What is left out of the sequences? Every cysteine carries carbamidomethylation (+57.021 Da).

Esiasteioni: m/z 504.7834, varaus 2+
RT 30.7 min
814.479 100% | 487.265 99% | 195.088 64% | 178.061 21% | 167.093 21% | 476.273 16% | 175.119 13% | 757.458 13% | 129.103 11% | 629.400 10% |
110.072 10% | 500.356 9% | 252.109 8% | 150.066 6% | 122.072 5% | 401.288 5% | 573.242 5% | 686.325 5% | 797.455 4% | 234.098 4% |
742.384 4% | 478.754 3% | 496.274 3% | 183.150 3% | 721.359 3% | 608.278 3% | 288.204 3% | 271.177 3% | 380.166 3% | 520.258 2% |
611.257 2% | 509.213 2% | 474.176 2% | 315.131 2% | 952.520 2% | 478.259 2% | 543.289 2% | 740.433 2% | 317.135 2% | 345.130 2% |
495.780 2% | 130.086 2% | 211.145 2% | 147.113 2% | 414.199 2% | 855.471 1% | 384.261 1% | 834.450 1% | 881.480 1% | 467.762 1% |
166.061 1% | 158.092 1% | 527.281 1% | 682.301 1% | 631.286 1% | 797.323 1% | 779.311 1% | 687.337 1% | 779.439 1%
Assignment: GHGQEVLIR
Probability correct: 99%
Other contenders: none
Mods: none; Monoisotopic mass: 1007.5512 Da; Explained intensity: 62%; Bonds covered: 8 of 8; Protein match: Myoglobin (MB, P02144); Protein positions: 24-32; Order not fixed by the main ion series: none
Interpreted peaks: y(1) +R = 175.119, y(2) +I = 288.204, y(3) +L = 401.288, y(4) +V = 500.356, y(5) +E = 629.400, y(6) +Q = 757.458, y(7) +G = 814.479, y(8)++ +H = 476.273, b(2) +GH = 195.088, b(3) +G = 252.109, b(4) +Q = 380.166, b(5) +E = 509.213, b(6) +V = 608.278, b(7) +L = 721.359, b(8) +I = 834.450, y(1)-NH3 = 158.092, y(2)-NH3 = 271.177, y(3)-NH3 = 384.261, y(6)-NH3 = 740.433, y(7)-NH3 = 797.455, y(8)-NH3++ = 467.762, b(3)-H2O = 234.098, a(2) = 167.093, prec-H2O++ = 495.780, prec-NH3++ = 496.274, GQE internal = 315.131, GQEV internal = 414.199, imm H = 110.072

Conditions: Sampled organism(s): Homo sapiens. Fragmentation was done with HCD.